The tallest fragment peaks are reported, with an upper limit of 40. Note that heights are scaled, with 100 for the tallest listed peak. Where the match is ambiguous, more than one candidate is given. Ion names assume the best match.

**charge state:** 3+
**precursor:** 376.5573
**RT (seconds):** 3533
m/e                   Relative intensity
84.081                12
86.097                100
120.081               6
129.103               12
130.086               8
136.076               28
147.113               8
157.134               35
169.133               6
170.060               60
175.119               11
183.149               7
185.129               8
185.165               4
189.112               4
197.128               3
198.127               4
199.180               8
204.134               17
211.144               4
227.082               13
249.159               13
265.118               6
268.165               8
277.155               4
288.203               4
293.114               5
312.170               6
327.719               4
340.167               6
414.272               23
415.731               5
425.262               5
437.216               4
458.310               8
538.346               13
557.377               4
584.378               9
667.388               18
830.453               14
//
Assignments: y1 +R (175.119), y2 +L (288.203), y3 +H (425.262), y4 +L (538.346), y5 +E (667.388), y6 +Y (830.453), y6²⁺ (415.731), b2 +AL (185.129), a2 (157.134), int. IY-CO (249.159), int. YE-CO (265.118), int. IY (277.155), int. YE (293.114), imm. L/I (86.097), imm. Y (136.076)
Assignment: ALIYELHLR [0.99]
Modified residues: none; Monoisotopic mass: 1126.6499 Da; Mass error: +0.2 ppm; Share of listed intensity explained: 52%; Cleavages seen: 7 of 8; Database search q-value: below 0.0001; Organism: Myxococcus xanthus; Observed mass: 1126.650 Da; Residues the ladder does not order: A1-L2

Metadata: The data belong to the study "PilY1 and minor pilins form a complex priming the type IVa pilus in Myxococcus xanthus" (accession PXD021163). Sample organism: Myxococcus xanthus DK 1622. Experimental condition: strain: DK1622 derivative. The digestion used trypsin. The peptides were measured on Q Exactive.